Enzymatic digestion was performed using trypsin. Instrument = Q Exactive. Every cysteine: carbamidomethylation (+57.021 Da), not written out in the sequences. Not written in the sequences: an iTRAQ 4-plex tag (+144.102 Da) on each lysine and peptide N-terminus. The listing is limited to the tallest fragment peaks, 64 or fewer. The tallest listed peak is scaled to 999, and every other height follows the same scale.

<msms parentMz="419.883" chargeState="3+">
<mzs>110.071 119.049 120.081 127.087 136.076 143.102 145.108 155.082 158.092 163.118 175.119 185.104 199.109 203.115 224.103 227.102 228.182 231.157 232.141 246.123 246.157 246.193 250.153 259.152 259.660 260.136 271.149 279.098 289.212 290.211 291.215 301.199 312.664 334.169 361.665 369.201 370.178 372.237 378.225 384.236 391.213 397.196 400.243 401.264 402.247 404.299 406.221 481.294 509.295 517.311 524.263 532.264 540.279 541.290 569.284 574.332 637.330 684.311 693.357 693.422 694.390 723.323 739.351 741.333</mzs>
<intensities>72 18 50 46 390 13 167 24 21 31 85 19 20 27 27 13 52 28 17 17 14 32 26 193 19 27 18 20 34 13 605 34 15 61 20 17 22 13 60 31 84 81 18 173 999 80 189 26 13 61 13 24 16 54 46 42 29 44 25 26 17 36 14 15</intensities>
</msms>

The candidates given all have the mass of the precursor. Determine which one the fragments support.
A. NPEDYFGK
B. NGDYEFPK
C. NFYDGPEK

The peptide is NFYDGPEK (C).

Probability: 98%
Peak identities:
F immonium	120.081
int(GP-CO)	127.087
Y immonium	136.076
whole tag	145.108
int(GP)	155.082
int(PE-CO)	199.109
int(PE)	227.102
a1	231.157
y3-H2O++	250.153
b1	259.152
int(YD)	279.098
y1	291.215
a2	378.225
y2-H2O	402.247
b2	406.221
y3	517.311
a3	541.290
b3	569.284
y4	574.332
b4	684.311
b5-H2O	723.323
b5	741.333